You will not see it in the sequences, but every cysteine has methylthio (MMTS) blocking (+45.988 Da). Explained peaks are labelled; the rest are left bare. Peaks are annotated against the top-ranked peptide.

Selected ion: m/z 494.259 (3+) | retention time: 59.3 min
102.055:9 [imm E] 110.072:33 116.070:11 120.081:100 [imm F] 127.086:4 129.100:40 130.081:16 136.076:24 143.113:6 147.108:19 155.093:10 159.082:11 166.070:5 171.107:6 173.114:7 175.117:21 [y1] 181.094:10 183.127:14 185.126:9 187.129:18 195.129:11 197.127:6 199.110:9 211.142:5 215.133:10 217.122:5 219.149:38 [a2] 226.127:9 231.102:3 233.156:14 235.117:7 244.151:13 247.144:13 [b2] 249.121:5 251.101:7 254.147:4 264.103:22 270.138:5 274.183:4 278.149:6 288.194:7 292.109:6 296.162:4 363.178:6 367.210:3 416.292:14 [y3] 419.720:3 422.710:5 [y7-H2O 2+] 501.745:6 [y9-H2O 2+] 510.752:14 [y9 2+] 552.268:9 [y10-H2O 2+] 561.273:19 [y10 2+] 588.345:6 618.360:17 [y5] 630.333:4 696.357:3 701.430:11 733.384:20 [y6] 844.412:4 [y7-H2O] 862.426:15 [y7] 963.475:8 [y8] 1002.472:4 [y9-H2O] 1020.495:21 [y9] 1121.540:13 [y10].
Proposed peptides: {"VFLTGTEDSDKIR": "99%"}
Mods: none
Monoisotopic mass: 1479.7569 Da
Share of listed intensity explained: 44%
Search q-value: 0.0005

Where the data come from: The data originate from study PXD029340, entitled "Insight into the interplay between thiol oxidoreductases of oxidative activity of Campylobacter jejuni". Sample origin: Campylobacter jejuni subsp. jejuni 81116. The sample: strain: 81116; genome: CP000814; material: cells; extract: periplasmic proteins (osmotic shock, TCA precipitation); medium: BHI with 5% fetal bovine serum; time: 16-18 h; setting: microaerobic, 37 °C. Protease for the digest: trypsin. The measurements were made on Q Exactive.